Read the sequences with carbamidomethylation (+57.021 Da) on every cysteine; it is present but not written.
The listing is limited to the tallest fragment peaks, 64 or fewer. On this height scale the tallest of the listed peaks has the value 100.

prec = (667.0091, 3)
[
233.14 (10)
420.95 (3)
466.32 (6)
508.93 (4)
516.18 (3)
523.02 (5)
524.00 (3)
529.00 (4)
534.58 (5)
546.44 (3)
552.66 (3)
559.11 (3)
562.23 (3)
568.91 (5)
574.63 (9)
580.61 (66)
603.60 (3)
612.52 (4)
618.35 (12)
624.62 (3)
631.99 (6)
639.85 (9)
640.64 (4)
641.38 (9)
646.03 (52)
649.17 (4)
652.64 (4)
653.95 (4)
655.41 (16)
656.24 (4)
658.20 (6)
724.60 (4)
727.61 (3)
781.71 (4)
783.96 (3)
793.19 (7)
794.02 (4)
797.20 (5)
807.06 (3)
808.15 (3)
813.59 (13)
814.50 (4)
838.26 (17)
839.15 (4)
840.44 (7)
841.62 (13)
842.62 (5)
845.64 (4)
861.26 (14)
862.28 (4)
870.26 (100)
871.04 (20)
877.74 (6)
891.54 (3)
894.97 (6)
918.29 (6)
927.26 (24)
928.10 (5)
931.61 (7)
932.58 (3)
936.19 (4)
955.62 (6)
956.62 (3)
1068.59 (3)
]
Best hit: FIGPHLEHLDM[Oxidation]FGDKVK (confident, 99%)
Modified residues: oxidation on M11
Error: +1.1 ppm
Cleavages seen: 13 of 16
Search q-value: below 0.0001
Organism: Staphylococcus aureus
Neutral mass: 1998.005 Da
Stretches of unproven order: L6-E7, G13-D14, K15-V16
Interpreted peaks: y15++ (870.26), b10++ or y15+++ (580.61), b16++ (927.26), y15-H2O++ (861.26), b14++ (813.59), y14++ (841.62), y16+++ (618.35), a2+ (233.14), y15-H2O+++ (574.63), b8+ (931.61), y13++ (793.19), y7+ (840.44), b8++ (466.32), y8+ (955.62), y12++ (724.60), b11++ (653.95), y8+ 13C (956.62), b12++ (727.61), y9+ (1068.59), y5+ (546.44), y10++ (603.60), b8+ 13C (932.58)

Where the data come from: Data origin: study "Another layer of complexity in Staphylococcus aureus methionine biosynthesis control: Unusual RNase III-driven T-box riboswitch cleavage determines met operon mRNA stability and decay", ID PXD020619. Sample organism: Staphylococcus aureus subsp. aureus str. Newman. Sample details: strain: Newman; material: cells; medium: chemically defined medium without methionine; treatment: methionine addition after methionine deprivation; dose: 10 mM methionine; time: 60 min after methionine addition; method: Orbitrap Elite, label-free. Proteolytic enzyme: trypsin. Fragmentation used: CID. MS2 resolution: low (0.5 m/z tolerance).